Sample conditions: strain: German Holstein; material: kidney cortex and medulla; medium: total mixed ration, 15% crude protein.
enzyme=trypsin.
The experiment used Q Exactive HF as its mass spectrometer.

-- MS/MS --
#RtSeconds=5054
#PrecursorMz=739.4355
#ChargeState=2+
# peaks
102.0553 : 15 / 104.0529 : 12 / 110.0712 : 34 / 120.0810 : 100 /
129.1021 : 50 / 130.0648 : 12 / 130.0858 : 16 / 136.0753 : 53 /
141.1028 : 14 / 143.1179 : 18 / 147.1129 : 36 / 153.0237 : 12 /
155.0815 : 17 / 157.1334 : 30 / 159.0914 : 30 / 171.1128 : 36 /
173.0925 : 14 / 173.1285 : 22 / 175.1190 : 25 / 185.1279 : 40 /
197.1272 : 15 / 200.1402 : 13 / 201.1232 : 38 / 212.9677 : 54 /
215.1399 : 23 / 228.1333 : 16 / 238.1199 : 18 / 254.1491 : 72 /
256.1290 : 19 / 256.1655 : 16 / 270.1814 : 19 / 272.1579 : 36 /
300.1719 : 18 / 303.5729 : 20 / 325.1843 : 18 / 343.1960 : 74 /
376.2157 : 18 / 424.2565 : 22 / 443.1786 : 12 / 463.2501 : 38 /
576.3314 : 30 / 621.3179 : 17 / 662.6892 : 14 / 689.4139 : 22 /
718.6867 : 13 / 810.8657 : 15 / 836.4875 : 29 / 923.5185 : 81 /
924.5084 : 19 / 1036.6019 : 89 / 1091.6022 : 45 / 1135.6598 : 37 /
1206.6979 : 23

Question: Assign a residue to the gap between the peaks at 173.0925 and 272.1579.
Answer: Gap: 99.0654 | Match: valine (V) | Residue mass: 99.0684

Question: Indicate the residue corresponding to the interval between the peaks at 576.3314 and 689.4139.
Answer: The gap amounts to 113.0825; the matching residue is leucine or isoleucine (L/I) at residue mass 113.0841.

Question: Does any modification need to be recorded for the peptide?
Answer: None.

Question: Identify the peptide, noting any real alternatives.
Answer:
1) ATVAVLSFILSSAAK | 0.99

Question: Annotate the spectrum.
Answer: 147.1129: y1, 376.2157: y4, 463.2501: y5, 576.3314: y6, 689.4139: y7, 836.4875: y8, 923.5185: y9, 1036.6019: y10, 1135.6598: y11, 1206.6979: y12, 173.0925: b2, 272.1579: b3, 343.1960: b4, 129.1021: y1-H2O, 130.0858: y1-NH3, 200.1402: y2-H2O, 201.1232: y2-NH3, 155.0815: b2-H2O, 254.1491: b3-H2O, 325.1843: b4-H2O, 424.2565: b5-H2O, 143.1179: internal VA-CO, 171.1128: internal VA, 270.1814: internal VAV, 120.0810: imm. F